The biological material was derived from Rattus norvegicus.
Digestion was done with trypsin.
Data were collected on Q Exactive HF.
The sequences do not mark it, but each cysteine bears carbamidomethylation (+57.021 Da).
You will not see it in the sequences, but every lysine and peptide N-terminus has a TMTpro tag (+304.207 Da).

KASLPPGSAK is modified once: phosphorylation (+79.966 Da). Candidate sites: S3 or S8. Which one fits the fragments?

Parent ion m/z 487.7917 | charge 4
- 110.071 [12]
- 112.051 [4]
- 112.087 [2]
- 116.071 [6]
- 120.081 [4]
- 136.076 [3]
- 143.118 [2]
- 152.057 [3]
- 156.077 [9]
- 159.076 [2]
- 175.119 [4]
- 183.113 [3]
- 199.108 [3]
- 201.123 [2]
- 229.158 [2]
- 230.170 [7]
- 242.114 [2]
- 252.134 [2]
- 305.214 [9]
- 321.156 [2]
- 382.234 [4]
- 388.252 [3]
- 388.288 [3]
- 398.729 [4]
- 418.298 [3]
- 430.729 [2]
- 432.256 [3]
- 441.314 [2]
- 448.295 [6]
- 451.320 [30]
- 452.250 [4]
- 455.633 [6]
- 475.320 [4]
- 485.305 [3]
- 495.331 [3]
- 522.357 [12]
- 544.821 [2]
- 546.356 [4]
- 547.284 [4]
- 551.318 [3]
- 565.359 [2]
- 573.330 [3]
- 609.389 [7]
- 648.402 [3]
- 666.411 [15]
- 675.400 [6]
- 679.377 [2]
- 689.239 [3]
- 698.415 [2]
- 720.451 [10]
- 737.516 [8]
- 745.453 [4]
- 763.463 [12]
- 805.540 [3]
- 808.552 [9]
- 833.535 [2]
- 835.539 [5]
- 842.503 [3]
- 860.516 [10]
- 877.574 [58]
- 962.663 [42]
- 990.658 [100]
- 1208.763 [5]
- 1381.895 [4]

y4 at 666.411, y5 at 763.463 and y6 at 860.516 will fit S3 but will not fit S8. site: S3 | peptide: KAS[+79.9663]LPPGSAK.

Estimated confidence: 99%
Fragment assignments: {"internal SA": 159.076, "internal PGS": 242.114, "internal PPG": 252.134, "whole tag": 305.214, "y5(2+)": 382.234, "y1": 451.320, "y2": 522.357, "b4(2+)": 544.821, "y3": 609.389, "y4-H2O": 648.402, "y4": 666.411, "b1": 737.516, "y5-H2O": 745.453, "y5": 763.463, "b2": 808.552, "y6-H2O": 842.503, "y6": 860.516, "b3-H3PO4": 877.574, "b4-H3PO4": 990.658}